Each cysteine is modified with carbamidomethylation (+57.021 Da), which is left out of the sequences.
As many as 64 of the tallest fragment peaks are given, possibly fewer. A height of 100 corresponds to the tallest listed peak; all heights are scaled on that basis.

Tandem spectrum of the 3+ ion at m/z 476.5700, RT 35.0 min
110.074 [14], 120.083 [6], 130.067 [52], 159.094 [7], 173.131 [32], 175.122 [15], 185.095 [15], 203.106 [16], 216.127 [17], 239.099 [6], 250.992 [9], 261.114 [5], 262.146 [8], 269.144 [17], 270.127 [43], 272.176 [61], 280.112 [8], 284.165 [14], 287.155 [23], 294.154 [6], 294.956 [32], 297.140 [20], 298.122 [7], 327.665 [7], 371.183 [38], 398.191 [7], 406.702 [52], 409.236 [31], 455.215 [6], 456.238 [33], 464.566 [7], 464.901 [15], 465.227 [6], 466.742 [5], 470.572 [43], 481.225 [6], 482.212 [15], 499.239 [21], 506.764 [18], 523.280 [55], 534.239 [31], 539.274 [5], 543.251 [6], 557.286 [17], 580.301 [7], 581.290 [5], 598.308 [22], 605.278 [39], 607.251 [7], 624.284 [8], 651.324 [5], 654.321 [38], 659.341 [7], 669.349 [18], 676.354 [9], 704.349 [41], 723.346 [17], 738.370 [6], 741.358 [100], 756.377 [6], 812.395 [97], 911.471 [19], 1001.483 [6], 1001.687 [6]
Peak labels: 175.122 y1 | 272.176 y2 | 409.236 y3 | 523.280 y4 | 262.146 y4++ | 654.321 y5 | 327.665 y5++ | 741.358 y6 | 371.183 y6++ | 812.395 y7 | 406.702 y7++ | 911.471 y8 | 456.238 y8++ | 506.764 y9++ | 557.286 y10++ | 723.346 y6-H2O | 297.140 b2-H2O | 298.122 b2-NH3 | 398.191 b3-H2O | 499.239 b4-H2O | 598.308 b5-H2O | 669.349 b6-H2O | 756.377 b7-H2O | 287.155 a2 | 470.572 prec-H2O+++ | 185.095 int TT-H2O | 203.106 int TT | 110.074 imm. H | 159.094 imm. W
Top hit: QWTTVASMNHPR 99%
Modified residues: none; Chemical formula: C61H94N20O18S; Matched intensity: 62%; Cleavages seen: 10 of 11; Protein match: Actin-binding protein IPP (IPP, Q9Y573); Taxon: Homo sapiens

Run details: This sample is of Homo sapiens origin. Digestion was done with trypsin. The technique used to fragment the peptides was HCD.